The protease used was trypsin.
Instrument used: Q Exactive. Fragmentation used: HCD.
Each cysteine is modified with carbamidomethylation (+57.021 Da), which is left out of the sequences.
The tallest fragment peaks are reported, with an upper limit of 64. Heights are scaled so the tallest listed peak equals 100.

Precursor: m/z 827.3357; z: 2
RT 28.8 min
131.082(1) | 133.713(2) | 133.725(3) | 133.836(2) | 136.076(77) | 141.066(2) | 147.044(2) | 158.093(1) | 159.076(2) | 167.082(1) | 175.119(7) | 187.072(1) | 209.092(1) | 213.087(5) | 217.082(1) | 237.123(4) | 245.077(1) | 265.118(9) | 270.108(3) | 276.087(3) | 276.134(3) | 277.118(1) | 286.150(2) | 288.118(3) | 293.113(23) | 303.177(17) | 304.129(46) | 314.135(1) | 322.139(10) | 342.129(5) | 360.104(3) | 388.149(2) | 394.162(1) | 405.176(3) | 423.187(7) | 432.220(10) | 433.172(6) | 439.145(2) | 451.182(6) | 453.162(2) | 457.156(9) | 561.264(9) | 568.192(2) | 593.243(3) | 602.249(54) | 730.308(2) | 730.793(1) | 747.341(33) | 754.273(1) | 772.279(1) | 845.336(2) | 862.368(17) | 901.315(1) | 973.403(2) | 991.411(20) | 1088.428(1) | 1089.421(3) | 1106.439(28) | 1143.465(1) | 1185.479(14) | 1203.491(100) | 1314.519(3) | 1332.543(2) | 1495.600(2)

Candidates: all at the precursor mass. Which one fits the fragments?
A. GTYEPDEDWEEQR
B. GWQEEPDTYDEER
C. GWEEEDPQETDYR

A
Matching the b and y ions to the spectrum gives 15 for A, 2 for B and 1 for C.

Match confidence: very high
Fragment ions:
y1	175.119
y2	303.177
y3	432.220
y4	561.264
y5	747.341
y6	862.368
y7	991.411
y8	1106.439
y9	1203.491
y9(2+)	602.249
y10	1332.543
y11	1495.600
b2	159.076
b3	322.139
b4	451.182
y1-NH3	158.093
y2-NH3	286.150
y6-NH3	845.336
y7-H2O	973.403
y8-H2O	1088.428
y8-NH3	1089.421
y9-H2O	1185.479
y9-H2O(2+)	593.243
y10-H2O	1314.519
b2-H2O	141.066
b3-H2O	304.129
b4-H2O	433.172
a2	131.082
a4	423.187
internal PD	213.087
internal DE-CO	217.082
internal TY-CO	237.123
internal DE	245.077
internal TY	265.118
internal YE	293.113
internal EPD	342.129
internal DED	360.104
internal TYE	394.162
internal PDED	457.156
internal PDEDWE	772.279
imm. Y	136.076